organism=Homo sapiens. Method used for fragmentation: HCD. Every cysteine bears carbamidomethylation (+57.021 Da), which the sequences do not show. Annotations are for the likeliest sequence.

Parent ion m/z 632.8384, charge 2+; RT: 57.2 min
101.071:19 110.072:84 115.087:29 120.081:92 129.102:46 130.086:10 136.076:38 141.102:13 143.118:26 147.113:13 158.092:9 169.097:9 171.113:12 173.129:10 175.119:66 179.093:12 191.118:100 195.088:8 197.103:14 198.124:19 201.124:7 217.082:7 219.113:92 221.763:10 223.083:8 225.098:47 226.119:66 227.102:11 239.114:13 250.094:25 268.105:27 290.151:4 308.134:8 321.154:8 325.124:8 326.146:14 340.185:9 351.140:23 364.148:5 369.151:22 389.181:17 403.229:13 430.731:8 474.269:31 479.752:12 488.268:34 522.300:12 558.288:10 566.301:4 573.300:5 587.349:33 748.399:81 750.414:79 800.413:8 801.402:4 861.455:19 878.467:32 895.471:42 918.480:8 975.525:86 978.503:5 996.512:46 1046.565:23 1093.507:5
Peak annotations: 175.119 y(1) +R | 403.229 y(3) +VE | 474.269 y(4) +A | 587.349 y(5) +L | 750.414 y(6) +Y | 878.467 y(7) +Q | 975.525 y(8) +P | 488.268 y(8)++ | 1046.565 y(9) +A | 219.113 b(2) +AF | 290.151 b(3) +A | 158.092 y(1)-NH3 | 861.455 y(7)-NH3 | 430.731 y(7)-H2O++ | 479.752 y(8)-NH3++ | 191.118 a(2) | 141.102 internal-AP-CO | 143.118 internal-AV-CO | 169.097 internal-AP | 171.113 internal-AV | 198.124 internal-PQ-CO | 226.119 internal-PQ | 389.181 internal-PQY | 573.300 internal-PQYLA | 101.071 imm(Q) | 120.081 imm(F) | 136.076 imm(Y)
Top candidate: AFAPQYLAVER [0.99]
Bond coverage: 8 of 10
Taxon: Homo sapiens
Residues the ladder does not order: A1-F2, V9-E10